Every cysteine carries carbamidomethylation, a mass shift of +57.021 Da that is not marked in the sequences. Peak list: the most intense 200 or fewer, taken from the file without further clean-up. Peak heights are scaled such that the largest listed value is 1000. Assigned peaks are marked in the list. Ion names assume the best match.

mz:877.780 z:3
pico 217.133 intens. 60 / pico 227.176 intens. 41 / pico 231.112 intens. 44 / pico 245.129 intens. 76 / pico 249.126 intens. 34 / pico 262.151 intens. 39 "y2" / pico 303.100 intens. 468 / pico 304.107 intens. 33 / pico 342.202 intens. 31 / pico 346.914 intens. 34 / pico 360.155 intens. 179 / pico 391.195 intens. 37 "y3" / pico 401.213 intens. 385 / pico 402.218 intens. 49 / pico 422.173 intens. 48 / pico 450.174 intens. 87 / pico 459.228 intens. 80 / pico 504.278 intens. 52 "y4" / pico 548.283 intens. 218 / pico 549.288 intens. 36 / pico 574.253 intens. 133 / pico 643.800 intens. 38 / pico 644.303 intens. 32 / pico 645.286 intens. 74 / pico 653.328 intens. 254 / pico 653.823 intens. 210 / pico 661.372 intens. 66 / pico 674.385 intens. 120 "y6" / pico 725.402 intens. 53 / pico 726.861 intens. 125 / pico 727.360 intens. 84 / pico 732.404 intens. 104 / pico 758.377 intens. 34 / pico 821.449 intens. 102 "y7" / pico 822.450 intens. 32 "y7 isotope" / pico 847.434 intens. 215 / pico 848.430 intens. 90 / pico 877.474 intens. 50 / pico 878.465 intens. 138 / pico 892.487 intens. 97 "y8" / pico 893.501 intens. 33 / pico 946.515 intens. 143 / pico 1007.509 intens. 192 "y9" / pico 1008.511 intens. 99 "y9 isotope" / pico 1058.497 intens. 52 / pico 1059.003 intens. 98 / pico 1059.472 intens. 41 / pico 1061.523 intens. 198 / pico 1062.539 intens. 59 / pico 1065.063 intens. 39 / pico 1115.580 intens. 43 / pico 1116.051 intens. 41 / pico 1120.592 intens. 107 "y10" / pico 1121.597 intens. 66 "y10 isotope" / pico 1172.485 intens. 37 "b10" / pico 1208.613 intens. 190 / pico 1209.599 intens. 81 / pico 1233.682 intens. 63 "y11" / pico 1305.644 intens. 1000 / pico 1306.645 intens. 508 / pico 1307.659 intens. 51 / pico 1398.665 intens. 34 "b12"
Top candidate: ENSVDEPQCLLLLLDAFGLLESR (confidence 90%)
Modified residues: only the fixed ones
Molecular formula: C115H187N29O39S
Calculated mass: 2630.3262 Da
Explained intensity: 15%
Precursor neutral mass: 2630.318 Da
Order not fixed by the main ion series: E1-L10, G18-L19, S22-R23

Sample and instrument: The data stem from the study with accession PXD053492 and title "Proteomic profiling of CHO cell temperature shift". The sample was taken from Cricetulus griseus. Conditions of this sample: strain: CHO-K1 (monoclonal antibody producing); material: cells; medium: SFM-II; treatment: 37 °C (no shift). Digestion of the proteins employed trypsin. For these measurements the instrument was Orbitrap Eclipse and fragmentation was done by HCD.